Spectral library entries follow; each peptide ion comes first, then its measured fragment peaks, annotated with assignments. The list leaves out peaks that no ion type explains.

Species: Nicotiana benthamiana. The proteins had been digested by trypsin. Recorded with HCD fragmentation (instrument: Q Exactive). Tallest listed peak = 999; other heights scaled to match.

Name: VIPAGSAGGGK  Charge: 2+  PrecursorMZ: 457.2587
169.098|197 PA internal
185.165|495 a(2)
186.087|26 AGG internal
186.123|28 y(2)-H2O
187.108|15 y(2)-NH3
204.134|30 y(2)
213.160|118 b(2)
216.098|18 AGS internal
226.118|64 PAG internal
243.147|16 y(3)-H2O
244.129|17 y(3)-NH3
261.156|34 y(3)
313.151|25 PAGS internal
318.177|95 y(4)
342.178|32 y(9)-H2O++
351.183|999 y(9)++
384.186|22 PAGSA internal
389.214|81 y(5)
441.207|23 PAGSAG internal
476.248|53 y(6)
533.269|576 y(7)
586.293|23 y(8)-H2O
604.305|607 y(8)
683.346|53 y(9)-H2O
701.358|844 y(9)
Est. probability: 0.99

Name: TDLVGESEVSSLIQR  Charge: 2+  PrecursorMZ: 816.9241
175.119|113 y(1)
185.165|91 LV-CO internal
199.180|39 LI-CO internal
201.123|62 SL internal
213.159|39 LV internal
217.081|245 b(2)
227.175|48 LI internal
229.118|46 DL internal
242.150|92 IQ internal
302.172|63 a(3)
303.175|92 y(2)
330.165|553 b(3)
401.240|55 a(4)
416.262|49 y(3)
429.239|46 b(4)
615.295|36 b(6)
616.381|75 y(5)
703.412|250 y(6)
802.481|170 y(7)
931.521|137 y(8)
1018.554|413 y(9)
1147.599|152 y(10)
1186.606|56 y(11)-H2O
1204.615|999 y(11)
1285.652|106 y(12)-H2O
1303.685|201 y(12)
Est. probability: 0.99

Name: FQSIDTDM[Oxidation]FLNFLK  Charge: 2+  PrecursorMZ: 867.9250
259.108|369 b(2)-NH3
260.197|203 y(2)
276.134|999 b(2)
345.154|310 b(3)-H2O
363.167|452 b(3)
521.310|381 y(4)
1043.515|211 y(8)
1144.557|279 y(9)
1259.596|540 y(10)
1395.718|555 y(12)-CH4SO
1459.716|565 y(12)
Est. probability: 0.99

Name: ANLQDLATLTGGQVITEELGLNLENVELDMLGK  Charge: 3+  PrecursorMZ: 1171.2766
171.113|267 LG internal
186.088|273 b(2)
186.124|229 y(2)-H2O
204.134|598 y(2)
228.133|213 NL internal
317.218|518 y(3)
410.210|321 b(4)-NH3
448.259|263 y(4)
563.289|391 y(5)
638.320|287 b(6)-NH3
655.339|301 b(6)
676.377|299 y(6)
726.383|520 b(7)
805.413|610 y(7)
827.427|287 b(8)
904.486|969 y(8)
922.506|366 b(9)-H2O
940.508|259 b(9)
1018.518|437 y(9)
1147.569|815 y(10)
1260.647|420 y(11)
1374.694|857 y(12)
1487.777|331 y(13)
1544.796|999 y(14)
Est. probability: 0.99